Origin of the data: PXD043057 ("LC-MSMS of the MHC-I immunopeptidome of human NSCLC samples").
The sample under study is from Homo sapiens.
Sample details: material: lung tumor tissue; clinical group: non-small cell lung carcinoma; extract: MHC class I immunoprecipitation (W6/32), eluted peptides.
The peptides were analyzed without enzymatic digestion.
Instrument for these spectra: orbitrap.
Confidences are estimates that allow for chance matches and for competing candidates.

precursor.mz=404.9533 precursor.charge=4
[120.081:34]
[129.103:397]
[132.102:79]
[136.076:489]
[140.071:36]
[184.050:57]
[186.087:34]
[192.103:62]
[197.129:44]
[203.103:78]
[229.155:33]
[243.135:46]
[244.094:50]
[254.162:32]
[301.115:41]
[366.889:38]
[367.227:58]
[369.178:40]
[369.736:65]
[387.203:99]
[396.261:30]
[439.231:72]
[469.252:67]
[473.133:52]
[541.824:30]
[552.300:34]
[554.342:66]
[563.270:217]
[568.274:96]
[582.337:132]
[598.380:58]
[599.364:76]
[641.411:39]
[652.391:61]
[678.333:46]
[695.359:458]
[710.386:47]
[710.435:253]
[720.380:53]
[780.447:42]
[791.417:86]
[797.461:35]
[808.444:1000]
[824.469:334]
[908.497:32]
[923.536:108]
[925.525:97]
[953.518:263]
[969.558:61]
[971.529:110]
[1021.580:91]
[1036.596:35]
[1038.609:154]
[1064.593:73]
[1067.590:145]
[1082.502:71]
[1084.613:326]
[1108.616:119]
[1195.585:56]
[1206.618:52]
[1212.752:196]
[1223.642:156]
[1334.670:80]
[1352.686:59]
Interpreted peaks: imm. Y = 136.076, DGQ internal = 301.115, ETR internal = 387.203, y3 = 439.231, y4 = 568.274, y6 = 824.469, y7 = 923.536, y9 = 1108.616, y10-NH3 = 1206.618, y10 = 1223.642, y11-H2O = 1334.670, y11 = 1352.686
Best candidate: YTEDGQVKKETRY
Estimated probability: 0.99
Precursor mass error: -0.1 ppm | Intensity explained: 23% | Bond coverage: 7 of 12 | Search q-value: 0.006 | Measured neutral mass: 1615.784 Da | Order taken from the database: Y1-T2, G5-Q6, T11-Y13